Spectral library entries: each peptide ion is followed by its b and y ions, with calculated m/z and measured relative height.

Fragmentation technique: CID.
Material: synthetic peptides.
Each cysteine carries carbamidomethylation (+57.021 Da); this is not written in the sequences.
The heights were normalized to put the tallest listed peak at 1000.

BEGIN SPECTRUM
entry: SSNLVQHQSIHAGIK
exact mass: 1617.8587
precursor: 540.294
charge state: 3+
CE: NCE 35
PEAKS
609.341: 1000 (y11++)
722.905: 900 (y13++)
665.883: 507 (y12++)
495.778: 203 (y9++)
559.807: 162 (y10++)
736.884: 138 (b14++)
525.314: 130 (y5)
766.384: 121 (b7)
766.421: 121 (y14++)
402.198: 110 (b4)
289.114: 72 (b3)
501.267: 64 (b5)
725.430: 61 (y7)
638.398: 46 (y6)
175.071: 42 (b2)
680.342: 35 (b13++)
388.255: 34 (y4)
853.489: 32 (y8)
616.313: 27 (b11++)
491.241: 26 (b9++)
990.548: 23 (y9)
427.248: 20 (y8++)
263.161: 19 (y5++)
651.831: 18 (b12++)
317.218: 16 (y3)
447.725: 15 (b8++)
629.325: 13 (b6)
363.219: 10 (y7++)
260.197: 8 (y2)
981.475: 7 (b9)
383.696: 7 (b7++)
894.443: 5 (b8)
319.703: 5 (y6++)
1118.607: 5 (y10)
1094.559: 4 (b10)
1217.675: 1 (y11)
547.783: 1 (b10++)
END SPECTRUM

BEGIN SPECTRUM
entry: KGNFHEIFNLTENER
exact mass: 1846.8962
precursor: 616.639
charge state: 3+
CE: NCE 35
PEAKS
600.812: 1000 (b10++)
648.295: 939 (y5)
544.270: 455 (b9++)
487.248: 395 (b8++)
413.714: 295 (b7++)
547.247: 290 (y4)
875.422: 286 (y7)
761.379: 271 (y6)
651.336: 223 (b11++)
860.408: 214 (y14++)
1022.490: 199 (y8)
826.421: 145 (b7)
357.172: 135 (b6++)
418.204: 130 (y3)
584.294: 127 (b5)
713.337: 96 (b6)
973.489: 81 (b8)
837.400: 72 (b14++)
715.857: 62 (b12++)
511.749: 53 (y8++)
701.341: 46 (y11++)
1087.532: 32 (b9)
292.651: 30 (b5++)
568.291: 28 (y9++)
381.193: 26 (y6++)
324.651: 24 (y5++)
447.235: 22 (b4)
438.215: 21 (y7++)
304.162: 20 (y2)
831.897: 19 (y13++)
772.878: 16 (b13++)
1200.616: 14 (b10)
1135.574: 14 (y9)
774.876: 11 (y12++)
300.167: 7 (b3)
274.127: 5 (y4++)
1264.617: 3 (y10)
175.119: 2 (y1)
1301.664: 2 (b11)
1401.676: 1 (y11)
224.121: 1 (b4++)
186.124: 1 (b2)
END SPECTRUM

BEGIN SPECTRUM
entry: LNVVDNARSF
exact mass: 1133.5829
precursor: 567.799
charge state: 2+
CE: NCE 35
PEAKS
808.395: 1000 (y7)
709.326: 962 (y6)
228.134: 541 (b2)
327.203: 479 (b3)
907.463: 437 (y8)
594.299: 236 (y5)
409.219: 203 (y3)
485.259: 187 (b9++)
426.271: 168 (b4)
882.479: 155 (b8)
480.257: 132 (y4)
541.298: 126 (b5)
253.118: 100 (y2)
454.235: 77 (y8++)
511.257: 42 (y9++)
441.743: 37 (b8++)
726.378: 35 (b7)
1021.506: 30 (y9)
655.341: 29 (b6)
969.511: 28 (b9)
166.086: 15 (y1)
355.167: 2 (y6++)
END SPECTRUM

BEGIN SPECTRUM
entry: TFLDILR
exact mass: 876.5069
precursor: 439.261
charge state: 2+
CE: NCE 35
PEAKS
629.398: 1000 (y5)
249.123: 387 (b2)
516.314: 188 (y4)
362.207: 76 (b3)
401.287: 33 (y3)
288.203: 27 (y2)
477.234: 23 (b4)
388.737: 22 (y6++)
703.403: 16 (b6)
175.119: 15 (y1)
590.318: 13 (b5)
315.203: 11 (y5++)
776.466: 9 (y6)
258.661: 1 (y4++)
END SPECTRUM

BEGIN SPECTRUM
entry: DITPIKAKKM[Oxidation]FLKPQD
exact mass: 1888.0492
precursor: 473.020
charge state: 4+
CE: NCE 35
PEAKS
520.637: 1000 (y13+++)
229.118: 216 (b2)
592.015: 94 (y15+++)
611.337: 57 (y10++)
330.166: 47 (b3)
675.384: 46 (y11++)
488.287: 32 (y12+++)
586.011: 27 (b15+++)
575.818: 25 (y9++)
731.926: 21 (y12++)
407.894: 21 (y10+++)
487.251: 21 (y4)
450.592: 20 (y11+++)
511.771: 18 (y8++)
359.156: 16 (y3)
543.325: 14 (b14+++)
384.214: 11 (y9+++)
571.834: 10 (b10++)
498.316: 10 (b9++)
600.335: 8 (y5)
427.219: 7 (b4)
747.404: 7 (y6)
381.558: 6 (b10+++)
510.974: 6 (b13+++)
780.453: 5 (y13++)
894.439: 5 (y7)
244.129: 4 (y4++)
334.703: 2 (b6++)
134.045: 2 (y1)
430.581: 2 (b11+++)
370.221: 2 (b7++)
668.398: 1 (b6)
262.103: 1 (y2)
374.205: 1 (y6++)
332.546: 1 (b9+++)
814.484: 1 (b14++)
878.513: 1 (b15++)
END SPECTRUM

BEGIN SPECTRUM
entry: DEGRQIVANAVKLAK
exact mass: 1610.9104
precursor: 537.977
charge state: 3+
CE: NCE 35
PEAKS
814.515: 1000 (y8)
743.477: 872 (y7)
699.342: 824 (b6)
798.410: 602 (b7)
558.397: 586 (y5)
629.434: 500 (y6)
733.410: 485 (b14++)
457.295: 324 (y9++)
684.428: 319 (y13++)
407.761: 295 (y8++)
869.448: 288 (b8)
372.242: 276 (y7++)
697.891: 256 (b13++)
399.709: 253 (b7++)
459.329: 243 (y4)
527.767: 235 (b10++)
586.258: 224 (b5)
350.175: 171 (b6++)
492.249: 153 (b9++)
331.234: 141 (y3)
913.583: 136 (y9)
1153.596: 123 (b11)
435.227: 112 (b8++)
245.077: 86 (b2)
513.837: 73 (y10++)
315.221: 71 (y6++)
1154.726: 68 (y11)
458.199: 60 (b4)
1054.528: 59 (b10)
983.490: 53 (b9)
218.150: 52 (y2)
641.349: 40 (b12++)
293.633: 37 (b5++)
577.866: 35 (y11++)
577.302: 28 (b11++)
279.702: 27 (y5++)
655.917: 21 (y12++)
302.098: 9 (b3)
230.168: 5 (y4++)
1026.667: 3 (y10)
1281.691: 2 (b12)
END SPECTRUM

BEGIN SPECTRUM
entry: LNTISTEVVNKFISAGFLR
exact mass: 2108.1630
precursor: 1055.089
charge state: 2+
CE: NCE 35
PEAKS
1152.652: 1000 (y10)
1251.721: 993 (y11)
910.515: 988 (y8)
1350.789: 712 (y12)
650.362: 629 (y6)
1038.609: 587 (y9)
941.525: 534 (y17++)
763.446: 495 (y7)
1667.911: 466 (y15)
834.459: 407 (y15++)
911.491: 380 (b17++)
1479.832: 348 (y13)
1459.816: 287 (b13)
1580.880: 191 (y14)
1346.731: 155 (b12)
563.330: 150 (y5)
891.001: 144 (y16++)
998.547: 126 (y18++)
492.293: 105 (y4)
957.525: 96 (b9)
790.943: 81 (y14++)
858.457: 75 (b8)
329.182: 67 (b3)
1780.996: 66 (y16)
1617.885: 59 (b15)
1199.663: 59 (b11)
809.446: 56 (b15++)
1935.059: 55 (b18)
759.388: 48 (b7)
1071.568: 42 (b10)
1546.848: 38 (b14)
740.420: 30 (y13++)
773.927: 29 (b14++)
435.271: 24 (y3)
442.266: 23 (b4)
600.335: 23 (b11++)
630.346: 20 (b6)
529.298: 20 (b5)
675.898: 19 (y12++)
626.364: 17 (y11++)
1882.043: 15 (y17)
1821.974: 14 (b17)
1674.906: 12 (b16)
730.411: 4 (b13++)
519.808: 1 (y9++)
END SPECTRUM

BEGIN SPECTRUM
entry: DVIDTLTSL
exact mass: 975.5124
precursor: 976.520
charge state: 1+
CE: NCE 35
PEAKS
758.393: 1000 (b7)
845.425: 879 (b8)
657.345: 681 (b6)
544.261: 219 (b5)
762.424: 80 (y7)
649.340: 67 (y6)
534.313: 51 (y5)
443.214: 46 (b4)
328.187: 29 (b3)
320.182: 14 (y3)
433.266: 13 (y4)
861.493: 2 (y8)
END SPECTRUM